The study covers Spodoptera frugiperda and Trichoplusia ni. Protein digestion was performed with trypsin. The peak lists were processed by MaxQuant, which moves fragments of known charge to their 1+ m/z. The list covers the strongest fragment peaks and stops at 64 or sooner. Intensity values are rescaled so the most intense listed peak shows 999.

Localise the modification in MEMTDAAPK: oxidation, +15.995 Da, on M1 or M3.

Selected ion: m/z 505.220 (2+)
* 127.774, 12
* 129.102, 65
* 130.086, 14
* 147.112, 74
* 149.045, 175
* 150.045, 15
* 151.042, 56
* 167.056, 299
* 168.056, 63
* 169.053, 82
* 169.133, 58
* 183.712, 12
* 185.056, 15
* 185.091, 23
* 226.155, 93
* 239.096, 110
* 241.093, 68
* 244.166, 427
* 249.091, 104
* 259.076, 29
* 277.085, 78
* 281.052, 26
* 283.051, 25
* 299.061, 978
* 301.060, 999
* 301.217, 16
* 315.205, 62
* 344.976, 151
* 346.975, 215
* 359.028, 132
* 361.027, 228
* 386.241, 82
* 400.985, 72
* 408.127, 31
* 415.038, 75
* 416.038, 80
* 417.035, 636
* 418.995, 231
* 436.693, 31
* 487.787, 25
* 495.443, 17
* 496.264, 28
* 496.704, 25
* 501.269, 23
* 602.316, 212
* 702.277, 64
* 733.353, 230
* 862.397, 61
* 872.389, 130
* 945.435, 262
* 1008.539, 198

There is a fit between b2 at 277.085, y7 at 733.353 and y8 at 862.397 and M1, and none between b2 at 277.085, y7 at 733.353 and y8 at 862.397 and M3. M1 is the modified position, so the peptide reads M[Oxidation]EMTDAAPK.

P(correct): 99%
Explained peaks: 129.102 = y1-H2O | 130.086 = y1-NH3 | 147.112 = y1 | 226.155 = y2-H2O | 244.166 = y2 | 249.091 = a2 | 259.076 = b2-H2O | 277.085 = b2 | 315.205 = y3 | 386.241 = y4 | 408.127 = b3 | 496.704 = p-NH3^2 | 501.269 = y5 | 602.316 = y6 | 702.277 = b7-CH4SO | 733.353 = y7 | 862.397 = y8